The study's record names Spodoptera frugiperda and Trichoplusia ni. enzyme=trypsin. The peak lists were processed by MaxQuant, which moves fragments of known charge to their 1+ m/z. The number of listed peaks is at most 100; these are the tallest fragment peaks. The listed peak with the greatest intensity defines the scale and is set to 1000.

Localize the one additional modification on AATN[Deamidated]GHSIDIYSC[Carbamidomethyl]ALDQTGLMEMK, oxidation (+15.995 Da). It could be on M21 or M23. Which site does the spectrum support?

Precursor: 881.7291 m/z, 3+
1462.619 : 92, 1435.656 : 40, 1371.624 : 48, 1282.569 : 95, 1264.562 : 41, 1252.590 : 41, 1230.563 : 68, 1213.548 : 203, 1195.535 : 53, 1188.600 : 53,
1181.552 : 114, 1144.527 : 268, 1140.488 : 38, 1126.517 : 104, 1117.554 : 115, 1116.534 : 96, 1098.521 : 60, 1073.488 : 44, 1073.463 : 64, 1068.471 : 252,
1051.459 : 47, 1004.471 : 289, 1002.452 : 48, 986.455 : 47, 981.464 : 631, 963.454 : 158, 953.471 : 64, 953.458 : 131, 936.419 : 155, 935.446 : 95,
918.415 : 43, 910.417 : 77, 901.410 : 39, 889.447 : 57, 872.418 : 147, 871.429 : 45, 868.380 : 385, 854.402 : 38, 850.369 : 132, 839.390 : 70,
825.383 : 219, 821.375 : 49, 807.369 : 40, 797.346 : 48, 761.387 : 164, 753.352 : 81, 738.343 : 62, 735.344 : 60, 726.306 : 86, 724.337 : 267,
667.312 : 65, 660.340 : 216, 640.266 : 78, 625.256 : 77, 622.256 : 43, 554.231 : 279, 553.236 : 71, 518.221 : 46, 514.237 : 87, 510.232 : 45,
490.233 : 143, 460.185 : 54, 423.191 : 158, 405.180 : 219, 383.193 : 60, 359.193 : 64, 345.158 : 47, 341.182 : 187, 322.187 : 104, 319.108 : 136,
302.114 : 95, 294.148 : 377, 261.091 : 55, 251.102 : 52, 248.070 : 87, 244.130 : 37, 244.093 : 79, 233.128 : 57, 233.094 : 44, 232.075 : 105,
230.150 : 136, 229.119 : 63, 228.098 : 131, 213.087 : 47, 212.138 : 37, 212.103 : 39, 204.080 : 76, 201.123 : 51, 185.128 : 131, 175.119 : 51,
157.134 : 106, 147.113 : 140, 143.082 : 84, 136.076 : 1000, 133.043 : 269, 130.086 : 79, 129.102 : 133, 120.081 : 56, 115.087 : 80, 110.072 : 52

The fragment evidence, y2 at 294.148 and y3 at 423.191, agrees with M23 but not with M21. Assigned site M23: AATN[Deamidated]GHSIDIYSC[Carbamidomethyl]ALDQTGLMEM[Oxidation]K.

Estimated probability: 0.95
Peak identities:
136.076,immonium Y
981.464,b10
868.380,b9
294.148,y2
1004.471,y9-CH4SO
554.231,y4
133.043,immonium C(cam)
1144.527,b11
724.337,y6
1068.471,y9
405.180,y3-H2O
825.383,y7
660.340,y6-CH4SO
1213.548,b12-H2O
761.387,y7-CH4SO
423.191,y3
963.454,b10-H2O
936.419,y8-NH3
490.233,y4-CH4SO
147.113,y1
319.108,SC[Carbamidomethyl]A internal
230.150,y2-CH4SO
129.102,y1-H2O
850.369,b9-H2O
185.128,AL internal
1117.554,y10-CH4SO
1181.552,y10
157.134,AL-CO internal
232.075,C[Carbamidomethyl]A internal
1126.517,b11-H2O
1116.534,a11
1462.619,b14
248.070,SC[Carbamidomethyl] internal
143.082,b2
753.352,b8
115.087,a2
130.086,y1-NH3
244.093,DQ internal
640.266,b7
204.080,C[Carbamidomethyl]A-CO internal
553.236,b6
667.312,y5
953.471,a10
359.193,y3-CH4SO
229.119,ID internal
735.344,b8-H2O
889.447,y8-CH4SO
261.091,ME internal
460.185,C[Carbamidomethyl]ALD internal
1188.600,y11-CH4SO
251.102,YS internal
110.072,immonium H
201.123,SI internal
1002.452,y17++
345.158,C[Carbamidomethyl]AL internal
233.094,ME-CO internal
622.256,b7-H2O
1252.590,y11
1435.656,y13-CH4SO
807.369,y7-H2O
244.130,b3